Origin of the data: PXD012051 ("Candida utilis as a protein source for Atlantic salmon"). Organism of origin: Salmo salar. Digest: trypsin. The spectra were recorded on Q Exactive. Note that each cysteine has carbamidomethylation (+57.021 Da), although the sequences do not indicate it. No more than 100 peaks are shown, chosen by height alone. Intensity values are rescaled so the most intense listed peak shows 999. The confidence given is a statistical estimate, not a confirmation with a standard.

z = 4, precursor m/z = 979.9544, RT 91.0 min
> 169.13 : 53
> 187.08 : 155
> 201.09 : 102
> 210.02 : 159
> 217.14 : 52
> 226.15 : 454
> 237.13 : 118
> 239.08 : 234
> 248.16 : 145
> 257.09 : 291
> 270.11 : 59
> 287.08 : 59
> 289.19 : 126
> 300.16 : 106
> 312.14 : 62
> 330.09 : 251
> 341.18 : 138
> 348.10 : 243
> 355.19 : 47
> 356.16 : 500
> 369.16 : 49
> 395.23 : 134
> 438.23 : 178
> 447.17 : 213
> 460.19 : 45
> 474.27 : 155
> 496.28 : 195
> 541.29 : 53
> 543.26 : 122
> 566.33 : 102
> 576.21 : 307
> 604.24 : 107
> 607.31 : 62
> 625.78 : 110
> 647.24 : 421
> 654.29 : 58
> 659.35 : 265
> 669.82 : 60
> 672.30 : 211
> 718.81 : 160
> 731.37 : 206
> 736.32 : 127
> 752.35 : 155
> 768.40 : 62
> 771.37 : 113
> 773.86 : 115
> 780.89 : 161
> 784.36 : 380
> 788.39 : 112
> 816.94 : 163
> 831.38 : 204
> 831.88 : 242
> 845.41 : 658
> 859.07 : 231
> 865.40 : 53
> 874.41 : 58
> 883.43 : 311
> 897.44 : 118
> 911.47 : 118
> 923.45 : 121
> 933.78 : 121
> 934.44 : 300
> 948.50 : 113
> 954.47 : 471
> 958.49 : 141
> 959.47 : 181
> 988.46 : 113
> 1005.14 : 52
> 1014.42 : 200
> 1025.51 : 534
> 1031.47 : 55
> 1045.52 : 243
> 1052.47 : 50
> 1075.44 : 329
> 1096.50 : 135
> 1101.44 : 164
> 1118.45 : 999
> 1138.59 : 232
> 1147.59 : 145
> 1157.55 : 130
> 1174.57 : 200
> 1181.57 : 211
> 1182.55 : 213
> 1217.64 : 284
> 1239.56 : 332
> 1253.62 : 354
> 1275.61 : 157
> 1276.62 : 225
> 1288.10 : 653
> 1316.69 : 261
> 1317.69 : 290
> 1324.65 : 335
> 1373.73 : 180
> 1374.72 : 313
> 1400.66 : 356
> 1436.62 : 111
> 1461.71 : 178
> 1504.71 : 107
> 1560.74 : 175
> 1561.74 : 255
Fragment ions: 248.16 y2+, 395.23 y3+, 496.28 y4+, 784.36 y6+, 883.43 y7+, 954.47 y8+, 1025.51 y9+, 1138.59 y10+, 1253.62 y11+, 1324.65 y12+, 1461.71 y13+, 731.37 y13++, 780.89 y14++, 988.46 y17++, 1096.50 y19++, 1181.57 y21++, 933.78 y25+++, 1157.55 y31+++, 348.10 b3+, 447.17 b4+, 576.21 b5+, 647.24 b6+, 1118.45 b10+, 672.30 b12++, 607.31 y5-NH3+, 1561.74 y28-NH3++, 330.09 b3-H2O+, 1101.44 b10-NH3+, 270.11 internal-PDG, 300.16 internal-VEA, 341.18 internal-KPD, 438.23 internal-KPDP
Possible sequences:
* (+43.01)-GSCVEAMKPDPKPDGLSEHYDVHADIAAVCQTFTK (fairly high)
Error: +0.5 ppm; Matched intensity: 40%; Bonds covered: 21 of 34; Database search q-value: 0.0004; From protein: Albumin 2 (alb2, Q03156); Residues: 307-341; Organism: Salmo salar; Observed mass: 3915.788 Da; Residues the ladder does not order: G1-C3, M7-D10, P11-K12, P13-D14, G15-L16, S17-E18, H19-D21, C30-Q31, T34-K35